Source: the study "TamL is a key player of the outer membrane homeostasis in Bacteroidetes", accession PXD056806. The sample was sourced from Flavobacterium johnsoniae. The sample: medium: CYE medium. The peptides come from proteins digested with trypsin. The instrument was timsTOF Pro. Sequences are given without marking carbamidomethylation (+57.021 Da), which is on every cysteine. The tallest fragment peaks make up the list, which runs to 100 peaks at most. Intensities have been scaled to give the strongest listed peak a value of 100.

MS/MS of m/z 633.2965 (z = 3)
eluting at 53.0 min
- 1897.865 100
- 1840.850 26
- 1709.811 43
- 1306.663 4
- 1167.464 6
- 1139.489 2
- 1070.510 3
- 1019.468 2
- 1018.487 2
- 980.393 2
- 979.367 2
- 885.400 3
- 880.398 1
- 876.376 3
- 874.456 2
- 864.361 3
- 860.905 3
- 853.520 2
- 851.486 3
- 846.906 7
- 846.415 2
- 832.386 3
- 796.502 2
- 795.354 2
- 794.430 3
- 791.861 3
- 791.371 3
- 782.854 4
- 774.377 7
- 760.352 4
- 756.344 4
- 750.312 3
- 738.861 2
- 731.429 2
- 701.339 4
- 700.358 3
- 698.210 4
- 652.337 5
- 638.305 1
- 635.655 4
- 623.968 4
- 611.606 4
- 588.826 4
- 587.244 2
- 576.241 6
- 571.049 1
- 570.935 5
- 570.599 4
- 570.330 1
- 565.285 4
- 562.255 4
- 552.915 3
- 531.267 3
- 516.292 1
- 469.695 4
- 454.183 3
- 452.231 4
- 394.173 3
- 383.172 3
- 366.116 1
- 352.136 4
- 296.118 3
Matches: {"GMYEDRWGGDIRWEK": 0.95}
Mods: none; Formula: C84H120N24O25S; Monoisotopic mass: 1896.8577 Da; Source protein: Outer membrane receptor for ferrienterochelin and colicins (SAMN05444388_108106, A0A1M5RDD6); Position in protein: 314-328; Measured neutral mass: 1896.868 Da
What each peak is: 352.136 is b3, 452.231 is y7++, 469.695 is b7++, 565.285 is y9-NH3++, 700.358 is y11-H2O++, 731.429 is y5, 846.415 is y13-H2O++, 846.906 is y13-NH3++, 876.376 is b14++, 1167.464 is b10, 1709.811 is y13, 1840.850 is y14, 1897.865 is precursor